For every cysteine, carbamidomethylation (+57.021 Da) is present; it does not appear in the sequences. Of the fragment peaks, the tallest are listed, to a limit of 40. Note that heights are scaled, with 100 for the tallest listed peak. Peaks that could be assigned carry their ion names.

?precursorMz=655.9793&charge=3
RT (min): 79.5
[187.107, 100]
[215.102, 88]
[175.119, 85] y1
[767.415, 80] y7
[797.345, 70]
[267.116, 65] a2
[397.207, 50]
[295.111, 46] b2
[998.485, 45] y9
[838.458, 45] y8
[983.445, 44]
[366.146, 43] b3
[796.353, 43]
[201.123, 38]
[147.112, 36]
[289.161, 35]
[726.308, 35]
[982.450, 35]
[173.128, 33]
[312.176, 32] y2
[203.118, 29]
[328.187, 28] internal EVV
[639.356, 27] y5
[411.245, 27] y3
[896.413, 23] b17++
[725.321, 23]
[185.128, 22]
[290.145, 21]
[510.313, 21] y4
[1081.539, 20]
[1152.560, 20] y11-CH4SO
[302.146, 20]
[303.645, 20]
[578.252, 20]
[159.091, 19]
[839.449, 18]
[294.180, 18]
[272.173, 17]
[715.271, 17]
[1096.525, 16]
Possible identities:
- M[Oxidation]FAASLLAM[Oxidation]CAGAEVVHR 0.99
Modified residues: oxidation on M1 and oxidation on M9
Calculated mass: 1964.9271 Da
Precursor mass error: -5.6 ppm
Share of listed intensity explained: 40%
From protein: Ubiquinol-cytochrome c reductase complex assembly factor 6 (UQCC6, Q69YU5)
Location: 13-30
Organism: Homo sapiens

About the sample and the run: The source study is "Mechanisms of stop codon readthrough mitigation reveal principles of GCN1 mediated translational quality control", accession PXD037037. Species in the dataset: Caenorhabditis elegans and Homo sapiens. Digested with trypsin. Acquisition: HCD on Q Exactive HF.